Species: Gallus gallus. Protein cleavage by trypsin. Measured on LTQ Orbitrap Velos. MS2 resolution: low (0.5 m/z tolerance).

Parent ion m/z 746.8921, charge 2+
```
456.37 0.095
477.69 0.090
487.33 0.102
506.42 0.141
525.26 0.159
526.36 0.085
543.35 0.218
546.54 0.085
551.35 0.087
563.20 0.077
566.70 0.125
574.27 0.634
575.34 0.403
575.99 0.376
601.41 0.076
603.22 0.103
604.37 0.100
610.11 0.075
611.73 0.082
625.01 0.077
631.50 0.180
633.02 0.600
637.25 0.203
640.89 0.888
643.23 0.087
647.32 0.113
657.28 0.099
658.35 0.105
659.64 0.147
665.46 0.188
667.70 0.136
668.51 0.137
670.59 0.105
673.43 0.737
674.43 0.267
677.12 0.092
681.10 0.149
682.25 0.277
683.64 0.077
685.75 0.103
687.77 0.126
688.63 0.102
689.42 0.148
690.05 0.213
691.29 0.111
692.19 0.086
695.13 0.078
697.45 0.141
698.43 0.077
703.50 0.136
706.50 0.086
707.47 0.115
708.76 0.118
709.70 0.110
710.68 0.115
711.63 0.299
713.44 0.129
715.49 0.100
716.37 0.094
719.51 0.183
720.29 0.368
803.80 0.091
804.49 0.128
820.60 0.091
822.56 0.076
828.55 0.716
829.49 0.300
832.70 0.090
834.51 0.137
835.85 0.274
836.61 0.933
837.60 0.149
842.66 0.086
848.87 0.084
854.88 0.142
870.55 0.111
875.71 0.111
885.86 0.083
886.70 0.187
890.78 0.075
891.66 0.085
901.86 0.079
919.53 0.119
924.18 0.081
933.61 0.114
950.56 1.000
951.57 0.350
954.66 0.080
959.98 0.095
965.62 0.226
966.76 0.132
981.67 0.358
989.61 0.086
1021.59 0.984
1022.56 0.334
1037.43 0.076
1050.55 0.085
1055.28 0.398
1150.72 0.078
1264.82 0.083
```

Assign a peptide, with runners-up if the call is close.
1) DIDKANYVSQALR	0.99

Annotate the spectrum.
487.33 y4; 525.26 b5-H2O; 543.35 b5; 574.27 y5; 633.02 y11++; 657.28 b6; 673.43 y6; 674.43 y6 M+1; 689.42 y12++; 836.61 y7; 837.60 y7 M+1; 919.53 b8; 950.56 y8; 951.57 y8 M+1; 1021.59 y9; 1022.56 y9 M+1; 1264.82 y11